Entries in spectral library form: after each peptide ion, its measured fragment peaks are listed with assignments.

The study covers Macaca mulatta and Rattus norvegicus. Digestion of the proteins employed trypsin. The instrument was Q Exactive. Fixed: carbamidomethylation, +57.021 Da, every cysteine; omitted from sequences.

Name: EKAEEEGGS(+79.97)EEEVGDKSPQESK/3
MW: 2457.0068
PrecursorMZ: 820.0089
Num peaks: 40
173.091 24 y3-18(2+)
201.086 22 int. AE
222.123 23
234.144 69 y2
240.133 100 b2-18
258.144 19 b2
311.171 24 b3-18
312.047 26
329.180 35 b3
330.058 24
345.176 17 y3-18
394.003 41
410.128 21
488.239 20 y9(2+)
537.772 29 y10(2+)
588.296 76 y5
675.328 56 y6
680.296 58
705.043 24
751.335 17
781.346 38
787.347 36 precursor-98(3+)
803.427 25 y7
814.001 28 precursor-18(3+)
822.371 17
822.866 34 y16-98(2+)
823.371 47 y16-98(2+) M+1
878.380 21
887.389 20 y17-98(2+)
937.397 19
938.402 23
951.909 18 y18-98(2+)
975.469 86 y9
1016.435 20 y19-98(2+)
1038.445 23
1039.449 32
1051.949 54 y20-98(2+)
1074.537 29 y10
1139.474 18
1140.490 30
Confidence in the match: 99%